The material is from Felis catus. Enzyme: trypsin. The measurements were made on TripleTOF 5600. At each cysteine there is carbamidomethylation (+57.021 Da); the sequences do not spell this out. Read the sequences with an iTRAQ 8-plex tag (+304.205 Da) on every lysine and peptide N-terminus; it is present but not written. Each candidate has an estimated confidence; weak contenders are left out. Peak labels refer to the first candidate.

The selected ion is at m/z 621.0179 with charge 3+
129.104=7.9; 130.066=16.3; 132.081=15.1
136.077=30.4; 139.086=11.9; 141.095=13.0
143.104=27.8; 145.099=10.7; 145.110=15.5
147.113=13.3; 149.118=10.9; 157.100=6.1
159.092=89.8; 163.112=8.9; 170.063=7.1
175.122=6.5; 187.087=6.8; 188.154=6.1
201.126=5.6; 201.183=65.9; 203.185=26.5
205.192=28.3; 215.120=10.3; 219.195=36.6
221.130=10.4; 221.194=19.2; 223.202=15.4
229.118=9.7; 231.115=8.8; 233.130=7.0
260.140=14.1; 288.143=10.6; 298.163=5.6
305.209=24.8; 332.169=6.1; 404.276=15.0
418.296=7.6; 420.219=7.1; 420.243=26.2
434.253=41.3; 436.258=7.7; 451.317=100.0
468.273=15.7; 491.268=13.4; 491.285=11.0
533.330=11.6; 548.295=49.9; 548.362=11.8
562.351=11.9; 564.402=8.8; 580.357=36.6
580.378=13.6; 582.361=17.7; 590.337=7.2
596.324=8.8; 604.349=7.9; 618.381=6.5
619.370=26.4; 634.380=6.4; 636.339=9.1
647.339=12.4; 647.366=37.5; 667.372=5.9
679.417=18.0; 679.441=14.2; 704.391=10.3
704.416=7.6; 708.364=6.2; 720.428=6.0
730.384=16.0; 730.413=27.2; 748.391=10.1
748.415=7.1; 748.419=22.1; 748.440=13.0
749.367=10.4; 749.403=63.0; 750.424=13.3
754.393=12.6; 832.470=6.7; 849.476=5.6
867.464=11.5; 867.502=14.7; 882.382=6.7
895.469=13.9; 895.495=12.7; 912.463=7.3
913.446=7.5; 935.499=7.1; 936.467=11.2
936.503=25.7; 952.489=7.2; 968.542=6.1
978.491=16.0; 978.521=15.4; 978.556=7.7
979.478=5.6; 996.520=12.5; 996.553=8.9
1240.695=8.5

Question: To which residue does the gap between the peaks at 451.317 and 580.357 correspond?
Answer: The residue matching the gap of 129.040 is glutamate (E), residue mass 129.043.

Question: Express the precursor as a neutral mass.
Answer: Mass (neutral) 1860.032 Da, computed as (m/z − 1.00728) × 3.

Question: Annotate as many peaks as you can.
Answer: [(451.32, "y1 +K"), (580.36, "y2 +E"), (679.44, "y3 +V"), (434.25, "b1 +E"), (491.29, "b2 +G"), (548.30, "b3 +G"), (647.37, "b4 +V"), (748.42, "b5 +T"), (895.50, "b6 +F"), (996.52, "b7 +T"), (562.35, "y2-H2O"), (730.41, "b5-H2O"), (978.52, "b7-H2O"), (619.37, "a4"), (159.09, "Imm-W")]

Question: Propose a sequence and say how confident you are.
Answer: EGGVTFTWVEK [90%]